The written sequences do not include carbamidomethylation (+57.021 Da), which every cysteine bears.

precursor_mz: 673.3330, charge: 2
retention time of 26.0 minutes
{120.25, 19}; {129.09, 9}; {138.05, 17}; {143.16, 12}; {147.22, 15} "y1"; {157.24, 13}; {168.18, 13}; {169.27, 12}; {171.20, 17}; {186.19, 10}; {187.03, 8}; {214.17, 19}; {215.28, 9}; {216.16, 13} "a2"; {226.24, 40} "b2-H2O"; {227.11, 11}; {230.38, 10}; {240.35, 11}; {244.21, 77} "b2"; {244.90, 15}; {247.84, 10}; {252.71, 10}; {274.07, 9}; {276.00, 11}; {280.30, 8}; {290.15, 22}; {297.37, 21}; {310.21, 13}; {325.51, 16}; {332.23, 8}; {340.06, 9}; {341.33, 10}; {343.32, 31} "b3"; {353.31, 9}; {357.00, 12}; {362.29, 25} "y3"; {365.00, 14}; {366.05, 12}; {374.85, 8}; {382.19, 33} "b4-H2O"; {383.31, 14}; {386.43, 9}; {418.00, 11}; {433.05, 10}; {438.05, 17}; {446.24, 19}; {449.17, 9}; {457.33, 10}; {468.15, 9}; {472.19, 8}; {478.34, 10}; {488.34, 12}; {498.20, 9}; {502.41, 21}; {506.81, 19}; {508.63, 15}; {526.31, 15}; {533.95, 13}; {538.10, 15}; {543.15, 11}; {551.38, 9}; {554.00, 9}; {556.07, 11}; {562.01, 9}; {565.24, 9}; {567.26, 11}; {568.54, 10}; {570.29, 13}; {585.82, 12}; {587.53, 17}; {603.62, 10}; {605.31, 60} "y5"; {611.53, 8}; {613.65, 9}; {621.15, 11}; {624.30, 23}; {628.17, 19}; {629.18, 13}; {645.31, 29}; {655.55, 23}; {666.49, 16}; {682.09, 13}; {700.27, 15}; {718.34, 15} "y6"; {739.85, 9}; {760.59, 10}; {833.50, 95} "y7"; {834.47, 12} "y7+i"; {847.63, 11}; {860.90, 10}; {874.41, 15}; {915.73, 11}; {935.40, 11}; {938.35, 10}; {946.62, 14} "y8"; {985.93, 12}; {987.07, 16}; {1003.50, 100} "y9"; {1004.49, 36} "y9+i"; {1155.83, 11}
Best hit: ENVGLDINENTK (confidence 99%)
Monoisotopic mass: 1344.6521 Da
Precursor error: -0.5 ppm
Cleavages seen: 8 of 11
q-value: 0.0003
Protein match: DENN domain-containing protein 2C (DENND2C, Q68D51)
Protein positions: 77-88
Observed mass: 1344.651 Da
Order not fixed by the main ion series: E1-N2, N8-E9, N10-T11

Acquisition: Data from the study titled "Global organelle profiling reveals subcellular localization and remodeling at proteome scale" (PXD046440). Species listed for the study: Homo sapiens and Human coronavirus OC43. The study maps the subcellular location of human proteins by immuno-capture of organelles and subcellular structures from HEK293 cells carrying CRISPR-introduced endogenous tags, followed by mass spectrometry. It also profiles how protein localization changes after infection with coronavirus OC43. A centrifugation-based nuclear/organelle/cytosol fractionation complements the immunoprecipitations. Sample conditions: strain: HEK293; material: cells. Protein digestion was performed with trypsin. MS2 spectra: HCD, acquired on Orbitrap Fusion Lumos. Fragment masses are of low resolution, good to about 0.5 m/z.